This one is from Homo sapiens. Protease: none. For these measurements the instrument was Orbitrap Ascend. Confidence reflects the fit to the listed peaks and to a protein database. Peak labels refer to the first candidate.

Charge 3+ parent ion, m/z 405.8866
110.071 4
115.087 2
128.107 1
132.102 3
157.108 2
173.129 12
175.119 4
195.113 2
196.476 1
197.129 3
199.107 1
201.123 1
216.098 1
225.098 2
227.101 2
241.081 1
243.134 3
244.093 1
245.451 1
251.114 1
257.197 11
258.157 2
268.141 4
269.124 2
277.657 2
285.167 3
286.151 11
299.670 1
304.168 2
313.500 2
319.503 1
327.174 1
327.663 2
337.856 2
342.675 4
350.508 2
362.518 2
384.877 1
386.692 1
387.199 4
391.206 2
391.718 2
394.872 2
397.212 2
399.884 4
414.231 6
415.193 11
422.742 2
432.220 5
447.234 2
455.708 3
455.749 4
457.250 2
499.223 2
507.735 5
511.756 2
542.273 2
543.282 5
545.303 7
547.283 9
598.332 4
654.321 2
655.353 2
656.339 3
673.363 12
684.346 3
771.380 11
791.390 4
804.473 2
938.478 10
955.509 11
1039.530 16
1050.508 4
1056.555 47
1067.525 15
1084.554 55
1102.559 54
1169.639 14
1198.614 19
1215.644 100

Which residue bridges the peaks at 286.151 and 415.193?
The distance between the peaks is 129.042, which fits the residue mass of glutamate (E), 129.043.

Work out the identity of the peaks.
132.102 y1+ +L | 545.303 y4+ +RQE | 673.363 y5+ +Q | 286.151 b2+ +RE | 415.193 b3+ +E | 414.231 b6++ +KQR | 955.509 b7+ +Q | 1084.554 b8+ +E | 243.134 y2-H2O+ | 655.353 y5-H2O+ | 656.339 y5-NH3+ | 268.141 b2-H2O+ | 269.124 b2-NH3+ | 654.321 b5-NH3+ | 327.174 b5-H2O++ | 327.663 b5-NH3++ | 938.478 b7-NH3+ | 1067.525 b8-NH3+ | 258.157 a2+ | 387.199 a3+ | 1056.555 a8+ | 399.884 prec-H2O+++ | 1215.644 prec+ | 542.273 internal QRQE

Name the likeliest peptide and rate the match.
REEKQRQEL (prob. 0.99)

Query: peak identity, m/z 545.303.
That's y4+ at m/z 545.303, in other words the last 4 residues (RQEL), charge 1+.